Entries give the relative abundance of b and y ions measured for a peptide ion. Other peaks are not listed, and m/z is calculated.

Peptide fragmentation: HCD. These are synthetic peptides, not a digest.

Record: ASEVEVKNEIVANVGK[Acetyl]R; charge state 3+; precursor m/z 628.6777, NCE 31
159.076 80 <b2+>; 175.119 90 <y1+>;
288.119 100 <b3+>; 308.182 20 <y5++>;
343.701 20 <y6++>; 345.224 30 <y2+>;
387.187 90 <b4+>; 393.235 20 <y7++>;
402.246 679 <y3+>; 493.743 160 <b9++>;
501.314 280 <y4+>; 516.230 90 <b5+>;
550.285 70 <b10++>; 599.819 30 <b11++>;
615.357 649 <y5+>; 635.367 110 <y11++>;
684.902 70 <y12++>; 686.394 999 <y6+>;
741.894 20 <b14++>; 743.393 20 <b7+>;
749.423 130 <y13++>; 785.463 759 <y7+>;
798.957 90 <y14++>; 857.436 70 <b8+>;
863.478 80 <y15++>; 898.547 90 <y8+>;
986.479 589 <b9+>; 1027.589 20 <y9+>;
1099.563 340 <b10+>; 1141.632 90 <y10+>;
1198.631 50 <b11+>; 1269.727 20 <y11+>

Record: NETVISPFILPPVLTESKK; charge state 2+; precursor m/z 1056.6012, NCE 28
244.093 180 <b2+>; 345.140 190 <b3+>;
362.240 20 <y3+>; 444.209 340 <b4+>;
557.293 250 <b5+>; 592.330 40 <y5+>;
644.325 250 <b6+>; 705.414 50 <y6+>;
734.942 70 <y13++>; 778.458 110 <y14++>;
835.000 70 <y15++>; 884.535 30 <y16++>;
888.446 50 <b8+>; 901.535 40 <y8+>;
935.058 70 <y17++>; 998.588 999 <y9+>;
999.580 330 <y18++>; 1001.530 120 <b9+>;
1111.672 270 <y10+>; 1114.614 140 <b10+>;
1224.756 80 <y11+>; 1371.825 40 <y12+>;
1468.877 649 <y13+>; 1555.909 340 <y14+>;
1668.994 90 <y15+>

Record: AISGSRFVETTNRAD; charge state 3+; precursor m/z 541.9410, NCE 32
185.128 60 <b2+>; 475.226 10 <y4+>;
576.274 20 <y5+>; 648.321 10 <y11++>;
676.831 80 <y12++>; 677.321 80 <y6+>;
720.347 999 <y13++>; 776.889 20 <y14++>;
806.364 20 <y7+>

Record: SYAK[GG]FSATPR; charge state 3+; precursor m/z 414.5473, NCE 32
136.589 10 <y2++>; 175.119 180 <y1+>;
251.103 310 <b2+>; 272.172 380 <y2+>;
282.642 20 <b4++>; 322.140 60 <b3+>;
373.219 290 <y3+>; 444.257 470 <y4+>;
460.751 60 <y7++>; 496.270 30 <y8++>;
531.289 939 <y5+>; 534.261 20 <b9++>;
564.278 30 <b4+>; 678.357 999 <y6+>;
920.495 20 <y7+>

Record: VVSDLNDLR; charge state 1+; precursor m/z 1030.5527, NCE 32
175.119 220 <y1+>; 199.144 40 <b2+>;
288.203 999 <y2+>; 401.203 70 <b4+>;
403.230 50 <y3+>; 514.287 40 <b5+>;
517.273 20 <y4+>; 630.357 569 <y5+>;
743.357 50 <b7+>; 745.384 30 <y6+>

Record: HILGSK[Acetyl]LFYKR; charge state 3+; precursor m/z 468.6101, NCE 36
175.119 440 <y1+>; 233.642 10 <y3++>;
251.150 490 <b2+>; 303.214 190 <y2+>;
307.176 80 <y4++>; 363.719 30 <y5++>;
364.234 90 <b3+>; 421.256 70 <b4+>;
448.771 60 <y6++>; 466.277 500 <y3+>;
492.287 60 <y7++>; 508.288 80 <b5+>;
520.798 130 <y8++>; 577.340 90 <y9++>;
613.346 999 <y4+>; 678.393 190 <b6+>;
726.430 579 <y5+>; 791.477 60 <b7+>;
896.535 80 <y6+>; 983.567 70 <y7+>;
1040.589 300 <y8+>; 1153.673 30 <y9+>

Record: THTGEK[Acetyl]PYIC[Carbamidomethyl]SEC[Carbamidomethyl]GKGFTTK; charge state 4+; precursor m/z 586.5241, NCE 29
147.113 100 <y1+>; 239.114 190 <b2+>;
248.160 60 <y2+>; 300.153 40 <y8+++>;
340.162 110 <b3+>; 348.669 260 <b6++>;
349.208 20 <y3+>; 357.182 50 <b9+++>;
397.196 130 <b7++>; 425.522 30 <y11+++>;
449.726 50 <y8++>; 463.216 20 <y12+++>;
478.727 60 <b8++>; 526.226 130 <b5+>;
549.922 480 <y14+++>; 553.298 140 <y5+>;
557.763 170 <y10++>; 637.779 999 <y11++>;
694.321 759 <y12++>; 696.331 669 <b6+>;
738.414 80 <y7+>; 775.853 290 <y13++>;
824.379 809 <y14++>; 898.445 110 <y8+>;
956.447 140 <b8+>; 1027.488 50 <y9+>;
1114.520 140 <y10+>; 1274.550 110 <y11+>

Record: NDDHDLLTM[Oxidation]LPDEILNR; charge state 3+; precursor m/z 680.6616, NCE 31
175.119 50 <y1+>; 289.162 40 <y2+>;
402.246 90 <y3+>; 428.730 300 <y7++>;
462.707 10 <b8++>; 482.163 20 <b4+>;
485.272 30 <y8++>; 515.330 100 <y4+>;
536.224 40 <b9++>; 597.190 70 <b5+>;
644.373 210 <y5+>; 710.274 170 <b6+>;
759.400 190 <y6+>; 823.358 160 <b7+>;
856.452 999 <y7+>; 924.406 70 <b8+>;
969.536 100 <y8+>; 1071.441 140 <b9+>;
1116.572 20 <y9+>; 1184.525 40 <b10+>

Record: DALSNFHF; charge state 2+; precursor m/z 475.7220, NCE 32
166.086 10 <y1+>; 187.071 529 <b2+>;
300.155 70 <b3+>; 303.145 789 <y2+>;
382.690 30 <y6++>; 450.214 180 <y3+>;
564.257 160 <y4+>; 651.289 999 <y5+>;
764.373 420 <y6+>; 835.410 10 <y7+>

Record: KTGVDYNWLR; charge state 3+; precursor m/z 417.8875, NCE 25
175.119 270 <y1+>; 230.150 40 <b2+>;
237.645 60 <y3++>; 251.137 20 <b5++>;
287.171 50 <b3+>; 288.203 529 <y2+>;
294.666 30 <y4++>; 376.198 20 <y5++>;
386.240 210 <b4+>; 474.282 999 <y3+>;
501.267 939 <b5+>; 588.325 500 <y4+>;
664.330 290 <b6+>; 751.389 60 <y5+>;
778.373 150 <b7+>; 866.416 20 <y6+>;
964.452 10 <b8+>

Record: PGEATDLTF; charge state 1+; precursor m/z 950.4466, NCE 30
155.081 140 <b2+>; 267.134 70 <y2+>;
284.124 679 <b3+>; 355.161 659 <b4+>;
380.218 20 <y3+>; 456.209 270 <b5+>;
571.236 999 <b6+>; 596.293 20 <y5+>;
684.320 280 <b7+>; 785.368 150 <b8+>

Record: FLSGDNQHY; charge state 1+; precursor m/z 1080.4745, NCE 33
261.160 110 <b2+>; 319.140 999 <y2+>;
348.192 50 <b3+>; 447.199 90 <y3+>;
520.240 100 <b5+>; 561.242 220 <y4+>;
634.283 100 <b6+>; 676.269 80 <y5+>;
733.290 200 <y6+>; 762.342 260 <b7+>;
820.322 350 <y7+>; 899.401 380 <b8+>;
933.406 60 <y8+>

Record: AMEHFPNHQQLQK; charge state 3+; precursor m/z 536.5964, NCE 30
147.113 659 <y1+>; 203.085 569 <b2+>;
275.171 210 <y2+>; 332.127 90 <b3+>;
388.255 190 <y3+>; 391.219 260 <y6++>;
414.179 480 <b7++>; 448.241 80 <y7++>;
469.186 370 <b4+>; 482.708 150 <b8++>;
496.767 460 <y8++>; 516.314 280 <y4+>;
546.738 400 <b9++>; 570.301 679 <y9++>;
610.767 999 <b10++>; 616.255 649 <b5+>;
638.831 500 <y10++>; 644.373 400 <y5+>;
667.309 380 <b11++>; 703.352 509 <y11++>;
731.338 190 <b12++>; 768.872 150 <y12++>;
781.432 250 <y6+>; 827.350 240 <b7+>;
895.474 70 <y7+>; 964.409 120 <b8+>;
992.527 709 <y8+>; 1139.596 130 <y9+>

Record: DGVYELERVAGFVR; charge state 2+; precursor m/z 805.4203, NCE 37
173.056 50 <b2+>; 175.119 410 <y1+>;
272.124 250 <b3+>; 274.187 40 <y2+>;
402.746 190 <y7++>; 421.256 20 <y3+>;
435.187 40 <b4+>; 467.267 20 <y8++>;
478.277 70 <y4+>; 481.733 10 <b8++>;
523.809 170 <y9++>; 549.314 130 <y5+>;
564.230 50 <b5+>; 588.330 30 <y10++>;
648.383 130 <y6+>; 669.862 40 <y11++>;
677.314 10 <b6+>; 719.396 20 <y12++>;
747.907 999 <y13++>; 804.484 10 <y7+>;
962.458 40 <b8+>; 1061.526 10 <b9+>;
1132.563 20 <b10+>; 1189.585 40 <b11+>;
1336.653 30 <b12+>; 1435.722 10 <b13+>